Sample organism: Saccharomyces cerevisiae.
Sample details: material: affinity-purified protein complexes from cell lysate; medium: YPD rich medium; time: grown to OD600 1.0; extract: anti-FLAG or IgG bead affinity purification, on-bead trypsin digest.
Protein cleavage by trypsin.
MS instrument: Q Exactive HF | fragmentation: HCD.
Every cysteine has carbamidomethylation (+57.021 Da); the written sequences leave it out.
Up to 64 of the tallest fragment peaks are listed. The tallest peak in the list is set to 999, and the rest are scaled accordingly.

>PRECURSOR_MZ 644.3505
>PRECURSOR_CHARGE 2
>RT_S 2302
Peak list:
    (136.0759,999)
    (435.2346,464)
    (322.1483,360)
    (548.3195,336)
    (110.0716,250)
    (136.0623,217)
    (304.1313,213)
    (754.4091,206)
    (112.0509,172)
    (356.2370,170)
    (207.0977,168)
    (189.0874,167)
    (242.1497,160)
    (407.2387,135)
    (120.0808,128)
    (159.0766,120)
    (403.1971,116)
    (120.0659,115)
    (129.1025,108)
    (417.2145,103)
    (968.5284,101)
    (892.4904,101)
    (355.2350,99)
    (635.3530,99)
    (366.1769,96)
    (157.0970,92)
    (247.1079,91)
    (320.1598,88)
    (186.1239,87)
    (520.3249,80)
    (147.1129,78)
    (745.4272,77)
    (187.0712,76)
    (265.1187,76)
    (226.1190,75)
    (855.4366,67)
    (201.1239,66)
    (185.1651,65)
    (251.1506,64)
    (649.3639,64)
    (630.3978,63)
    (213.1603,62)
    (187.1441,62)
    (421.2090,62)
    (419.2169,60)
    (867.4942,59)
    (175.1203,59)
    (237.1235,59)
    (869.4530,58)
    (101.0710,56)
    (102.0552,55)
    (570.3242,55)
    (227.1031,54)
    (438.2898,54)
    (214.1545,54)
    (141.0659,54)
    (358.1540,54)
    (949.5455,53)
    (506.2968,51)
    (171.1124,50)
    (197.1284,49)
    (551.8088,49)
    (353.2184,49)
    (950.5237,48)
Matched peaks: y1 +T (120.0659) | y2 +S (207.0977) | y5 +HII (570.3242) | y7 +PS (754.4091) | y8 +L (867.4942) | b2 +VG (157.0970) | b3 +Y (320.1598) | b4 +T (421.2090) | b8 (855.4366) | b9 +I (968.5284) | y1-H2O (102.0552) | y2-H2O (189.0874) | b4-H2O (403.1971) | b8-H2O^2 (419.2169) | a2 (129.1025) | internal PSH (322.1483) | internal LPSH (435.2346) | internal PSHII (548.3195) | internal PSHIIS (635.3530) | immonium H (110.0716) | immonium Y (136.0759)
Putative peptide: VGYTLPSHIIST, secure, 99%
PTMs: none
Theoretical neutral mass: 1286.6871 Da
Error: -0.5 ppm
Intensity explained: 52%
Measured neutral mass: 1286.686 Da
Specificity: one end was not made by the enzyme
Order not fixed by the main ion series: V1-G2, P6-S7